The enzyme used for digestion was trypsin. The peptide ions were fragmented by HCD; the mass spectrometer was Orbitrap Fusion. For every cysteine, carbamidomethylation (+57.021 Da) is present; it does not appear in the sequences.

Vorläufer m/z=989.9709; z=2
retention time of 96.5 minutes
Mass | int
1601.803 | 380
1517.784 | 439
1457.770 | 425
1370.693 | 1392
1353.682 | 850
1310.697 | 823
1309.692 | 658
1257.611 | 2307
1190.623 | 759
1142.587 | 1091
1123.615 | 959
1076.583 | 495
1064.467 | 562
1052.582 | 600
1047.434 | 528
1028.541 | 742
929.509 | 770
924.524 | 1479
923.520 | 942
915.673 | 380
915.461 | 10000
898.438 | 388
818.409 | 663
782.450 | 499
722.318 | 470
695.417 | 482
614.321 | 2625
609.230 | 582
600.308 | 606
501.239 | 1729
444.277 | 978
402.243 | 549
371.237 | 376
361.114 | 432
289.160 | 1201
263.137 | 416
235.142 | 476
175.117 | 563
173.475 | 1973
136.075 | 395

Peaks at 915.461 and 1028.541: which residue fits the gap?
The observed gap, 113.080, agrees with the residue mass of leucine or isoleucine (L/I), 113.084.

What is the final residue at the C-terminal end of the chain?
That is arginine (R).

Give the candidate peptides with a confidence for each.
GGMDTFIDNLPGFPDNIR
Posterior probability: 0.99
Other possibilities: none in contention

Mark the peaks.
* 915.461 = y8
* 614.321 = y5
* 1257.611 = y11
* 1370.693 = y12
* 1142.587 = y10
* 1353.682 = y12-NH3
* 1028.541 = y9
* 818.409 = y7
* 609.230 = b6
* 175.117 = y1
* 1064.467 = b10
* 402.243 = y3
* 1047.434 = b10-NH3
* 722.318 = b7
* 361.114 = b4
* 898.438 = y8-NH3

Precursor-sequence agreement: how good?
The deviation from the calculated m/z of 989.9700 is +0.9 ppm.

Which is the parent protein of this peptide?
Adipocyte plasma membrane-associated protein (ROHU_019922, A0A498NDS9), residues 291 to 308 (shared; other genes: 1).

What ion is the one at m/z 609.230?
m/z: 609.230 | Ion: b6 | Description: the first 6 residues (GGMDTF), charge 1+